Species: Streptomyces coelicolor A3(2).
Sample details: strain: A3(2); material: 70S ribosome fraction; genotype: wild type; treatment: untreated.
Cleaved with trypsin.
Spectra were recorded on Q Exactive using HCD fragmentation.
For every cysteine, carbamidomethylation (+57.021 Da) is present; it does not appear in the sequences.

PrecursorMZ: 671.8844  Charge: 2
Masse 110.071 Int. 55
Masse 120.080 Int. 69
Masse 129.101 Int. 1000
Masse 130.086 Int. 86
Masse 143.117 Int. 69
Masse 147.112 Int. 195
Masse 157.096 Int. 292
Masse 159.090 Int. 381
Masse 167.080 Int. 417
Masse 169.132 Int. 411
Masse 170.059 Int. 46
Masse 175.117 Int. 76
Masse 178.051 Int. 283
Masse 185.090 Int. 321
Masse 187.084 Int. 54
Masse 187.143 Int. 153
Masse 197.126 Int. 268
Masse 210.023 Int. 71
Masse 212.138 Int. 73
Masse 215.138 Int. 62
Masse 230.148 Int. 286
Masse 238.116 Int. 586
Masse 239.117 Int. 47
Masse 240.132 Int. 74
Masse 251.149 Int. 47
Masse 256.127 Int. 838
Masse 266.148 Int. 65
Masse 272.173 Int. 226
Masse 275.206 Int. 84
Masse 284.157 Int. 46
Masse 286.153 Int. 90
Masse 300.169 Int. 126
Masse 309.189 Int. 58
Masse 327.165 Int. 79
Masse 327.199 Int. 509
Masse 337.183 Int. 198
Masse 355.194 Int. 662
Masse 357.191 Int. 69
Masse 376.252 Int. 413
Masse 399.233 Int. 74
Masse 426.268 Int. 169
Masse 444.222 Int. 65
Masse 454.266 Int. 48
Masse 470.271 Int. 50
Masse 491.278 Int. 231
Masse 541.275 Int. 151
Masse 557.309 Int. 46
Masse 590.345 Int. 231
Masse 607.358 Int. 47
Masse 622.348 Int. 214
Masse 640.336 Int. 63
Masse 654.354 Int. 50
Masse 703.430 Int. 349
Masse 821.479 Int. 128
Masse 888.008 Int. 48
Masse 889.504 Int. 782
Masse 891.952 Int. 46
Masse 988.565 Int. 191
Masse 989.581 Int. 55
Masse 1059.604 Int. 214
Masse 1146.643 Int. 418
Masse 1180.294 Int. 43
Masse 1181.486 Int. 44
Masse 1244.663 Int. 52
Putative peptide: VPSAVWIVDTKK (confidence 0.99)
Mods: none | Formula: C63H103N15O17 | Calculated monoisotopic mass: 1341.7656 Da | Precursor error: -8.5 ppm | Matched intensity: 86% | Cleavages seen: 11 of 11 | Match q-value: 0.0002 | Source protein: Small ribosomal subunit protein uS2 (rpsB, O31212) | Taxon: Streptomyces coelicolor | Precursor neutral mass: 1341.754 Da | Stretches of unproven order: none
Fragment annotation: 129.101 is y1-H2O, 256.127 is internal PSA, 889.504 is y7, 355.194 is b4, 238.116 is internal PSA-H2O, 327.199 is a4, 1146.643 is y10, 167.080 is internal PS-H2O, 376.252 is y3, 169.132 is a2, 159.090 is imm(W), 703.430 is y6, 185.090 is internal PS, 157.096 is internal PS-CO, 230.148 is internal TK, 197.126 is b2, 491.278 is y4, 590.345 is y5, 272.173 is internal WI-CO, 622.348 is y11²⁺, 1059.604 is y9, 337.183 is b4-H2O, 147.112 is y1, 988.565 is y8, 426.268 is a5, 541.275 is internal PSAVW, 300.169 is internal WI, 286.153 is internal VW, 130.086 is y1-NH3, 275.206 is y2, 399.233 is internal VWI, 212.138 is internal TK-H2O, 357.191 is internal AVW, 444.222 is internal SAVW, 266.148 is b3-H2O, 640.336 is b6, 470.271 is internal AVWI, 654.354 is internal PSAVWI, 454.266 is b5, 284.157 is b3